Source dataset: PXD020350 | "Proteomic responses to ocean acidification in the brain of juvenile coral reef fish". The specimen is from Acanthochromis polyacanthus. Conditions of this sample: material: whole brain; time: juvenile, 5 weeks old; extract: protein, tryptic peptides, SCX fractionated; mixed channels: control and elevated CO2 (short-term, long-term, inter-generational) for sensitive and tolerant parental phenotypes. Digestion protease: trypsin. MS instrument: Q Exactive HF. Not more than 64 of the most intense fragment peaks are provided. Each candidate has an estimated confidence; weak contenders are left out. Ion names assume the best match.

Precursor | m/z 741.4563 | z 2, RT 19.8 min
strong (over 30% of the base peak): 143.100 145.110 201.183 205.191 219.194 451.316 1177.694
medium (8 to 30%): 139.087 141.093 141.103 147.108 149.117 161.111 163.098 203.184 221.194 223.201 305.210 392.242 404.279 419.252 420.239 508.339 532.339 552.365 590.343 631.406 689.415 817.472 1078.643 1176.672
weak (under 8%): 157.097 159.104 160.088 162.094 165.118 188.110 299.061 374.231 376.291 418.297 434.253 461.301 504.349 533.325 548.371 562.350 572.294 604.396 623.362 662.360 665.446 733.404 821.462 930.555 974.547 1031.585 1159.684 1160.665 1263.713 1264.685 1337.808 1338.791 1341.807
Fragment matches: 451.316 [y1 +K(+304.21)]; 552.365 [y2 +T]; 665.446 [y3 +I]; 1078.643 [y7]; 404.279 [b1 +(+304.21)-V]; 461.301 [b2 +G]; 590.343 [b3 +E]; 689.415 [b4 +V]; 817.472 [b5 +Q]; 930.555 [b6 +I]; 1031.585 [b7 +T]; 376.291 [a1]; 562.350 [a3]; 305.210 [tag ion]
Peptide: (+304.21)-VGEVQITK(+304.21) [99%]
Molecular formula: C52[13C]14H116N16[15N]2O19
Mass error: -6.3 ppm
Backbone bonds with an ion: 7 of 7
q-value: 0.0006